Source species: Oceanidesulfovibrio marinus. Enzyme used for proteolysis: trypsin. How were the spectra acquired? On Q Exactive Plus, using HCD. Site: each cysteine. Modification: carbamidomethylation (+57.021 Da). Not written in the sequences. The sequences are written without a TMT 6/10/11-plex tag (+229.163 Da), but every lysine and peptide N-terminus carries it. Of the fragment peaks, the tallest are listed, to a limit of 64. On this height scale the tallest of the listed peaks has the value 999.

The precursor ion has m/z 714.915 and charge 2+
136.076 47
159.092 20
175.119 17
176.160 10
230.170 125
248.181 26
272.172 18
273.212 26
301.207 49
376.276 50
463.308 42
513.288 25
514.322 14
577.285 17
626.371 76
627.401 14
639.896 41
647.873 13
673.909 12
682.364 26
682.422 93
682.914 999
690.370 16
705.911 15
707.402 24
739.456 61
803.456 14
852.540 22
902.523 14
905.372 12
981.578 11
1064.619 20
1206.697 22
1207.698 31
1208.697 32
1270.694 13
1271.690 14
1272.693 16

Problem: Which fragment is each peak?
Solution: 376.276 is y1, 463.308 is y2, 626.371 is y3, 739.456 is y4, 852.540 is y5, 981.578 is y6, 301.207 is b1, 577.285 is b3, 690.370 is b4, 803.456 is b5, 1064.619 is y7-CH4SO, 513.288 is b3-CH4SO, 902.523 is b6-CH4SO, 273.212 is a1, 682.914 is prec-CH4SO^2, 705.911 is prec-H2O^2, 136.076 is immonium Y, 230.170 is cleaved tag

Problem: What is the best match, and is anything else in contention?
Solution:
* AM[+15.9949]ELLYSK: secure

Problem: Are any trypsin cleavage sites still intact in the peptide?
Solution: The peptide contains none.

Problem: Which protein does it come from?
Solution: Trigger factor (tig, A0A6P1ZGE1), residues 415 to 422.

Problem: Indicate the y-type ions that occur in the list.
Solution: y1, y2, y3, y4, y5 and y6.